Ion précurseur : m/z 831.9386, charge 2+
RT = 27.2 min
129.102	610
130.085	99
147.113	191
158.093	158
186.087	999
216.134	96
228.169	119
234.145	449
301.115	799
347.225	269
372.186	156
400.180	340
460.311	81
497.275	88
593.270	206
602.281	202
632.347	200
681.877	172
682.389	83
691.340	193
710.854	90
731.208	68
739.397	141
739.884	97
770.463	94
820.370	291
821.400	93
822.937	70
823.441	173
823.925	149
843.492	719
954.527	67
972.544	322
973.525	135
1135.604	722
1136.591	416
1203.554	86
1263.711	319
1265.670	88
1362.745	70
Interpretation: NADVKYEPANTLLSK
Assignment confidence: near certain, 99%
PTMs: none | Elemental formula: C73H119N19O25 | Calculated mass: 1661.8625 Da | Mass error: +0.1 ppm | Matched intensity: 86% | Cleavages seen: 10 of 14 | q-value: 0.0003 | Protein: Cell wall-associated protease (wprA, P54423) | Position in protein: 436-450 | Species: Bacillus subtilis | Observed mass: 1661.863 Da | Order not fixed by the main ion series: N1-A2, P8-T11
What each peak is: y1-H2O at 129.102; y1-NH3 at 130.085; y1 at 147.113; a2 at 158.093; b2 at 186.087; y2-H2O at 216.134; internal VK at 228.169; y2 at 234.145; b3 at 301.115; y3 at 347.225; a4 at 372.186; b4 at 400.180; y4 at 460.311; b11-H2O 2+ at 593.270; b11 2+ at 602.281; y11 2+ at 632.347; y12 2+ at 681.877; b6 at 691.340; y13 2+ at 739.397; b7 at 820.370; parent-H2O 2+ at 822.937; parent-NH3 2+ at 823.441; y8 at 843.492; y9-H2O at 954.527; y9 at 972.544; y10 at 1135.604; b11 at 1203.554; y11 at 1263.711; y12 at 1362.745

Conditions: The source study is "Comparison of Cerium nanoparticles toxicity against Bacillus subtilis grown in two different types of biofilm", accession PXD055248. Source species: Bacillus subtilis. The protease here was trypsin. Spectra were acquired on Q Exactive.